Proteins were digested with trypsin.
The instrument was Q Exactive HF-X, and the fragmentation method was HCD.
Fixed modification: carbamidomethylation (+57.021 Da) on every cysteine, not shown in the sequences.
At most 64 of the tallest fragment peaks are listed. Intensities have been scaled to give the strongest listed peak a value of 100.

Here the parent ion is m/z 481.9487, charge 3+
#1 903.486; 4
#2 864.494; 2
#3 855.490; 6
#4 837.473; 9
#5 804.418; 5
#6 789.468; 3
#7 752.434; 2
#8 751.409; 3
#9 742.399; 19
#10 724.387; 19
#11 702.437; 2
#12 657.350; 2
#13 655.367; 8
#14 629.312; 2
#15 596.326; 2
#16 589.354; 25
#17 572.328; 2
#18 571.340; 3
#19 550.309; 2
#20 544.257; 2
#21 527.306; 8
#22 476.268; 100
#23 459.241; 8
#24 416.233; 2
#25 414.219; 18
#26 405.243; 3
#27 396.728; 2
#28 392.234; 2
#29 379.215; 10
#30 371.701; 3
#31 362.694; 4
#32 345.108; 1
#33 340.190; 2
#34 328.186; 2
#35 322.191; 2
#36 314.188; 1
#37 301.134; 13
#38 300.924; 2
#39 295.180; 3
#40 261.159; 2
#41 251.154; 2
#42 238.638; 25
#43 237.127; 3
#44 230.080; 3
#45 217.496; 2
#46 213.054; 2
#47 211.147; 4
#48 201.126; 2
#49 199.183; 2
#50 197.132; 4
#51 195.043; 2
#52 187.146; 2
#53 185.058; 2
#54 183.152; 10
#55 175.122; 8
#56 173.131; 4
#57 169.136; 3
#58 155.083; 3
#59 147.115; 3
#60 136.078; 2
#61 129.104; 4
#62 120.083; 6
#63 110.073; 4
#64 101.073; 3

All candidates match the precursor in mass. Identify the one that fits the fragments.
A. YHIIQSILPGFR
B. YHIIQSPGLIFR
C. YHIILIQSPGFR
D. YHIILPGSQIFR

A, sequence YHIIQSILPGFR. Count the b and y ions that match: 16 for A, 11 for B, 8 for C and 5 for D.

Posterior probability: 99%
What each peak is: 101.073 imm. Q | 110.073 imm. H | 120.083 imm. F | 136.078 imm. Y | 155.083 int. PG | 173.131 int. SI-28 | 175.122 y1 | 183.152 int. LP-28 | 201.126 int. SI | 211.147 int. LP | 238.638 y4^2+ | 251.154 int. HI | 295.180 y5^2+ | 301.134 b2 | 322.191 y2 | 328.186 b5^2+ | 362.694 b6-18^2+ | 371.701 b6^2+ | 379.215 y3 | 414.219 b3 | 459.241 y4-17 | 476.268 y4 | 527.306 b4 | 572.328 y5-17 | 589.354 y5 | 655.367 b5 | 702.437 y6 | 724.387 b6-18 | 742.399 b6 | 789.468 y7 | 837.473 b7-18 | 855.490 b7
Looks chimeric with: DNDPVVFLEHMK, charge 3, m/z 481.91; its peaks: 147.115 y1 | 230.080 b2 | 345.108 b3 | 657.350 y5 | 804.418 y6 | 903.486 y7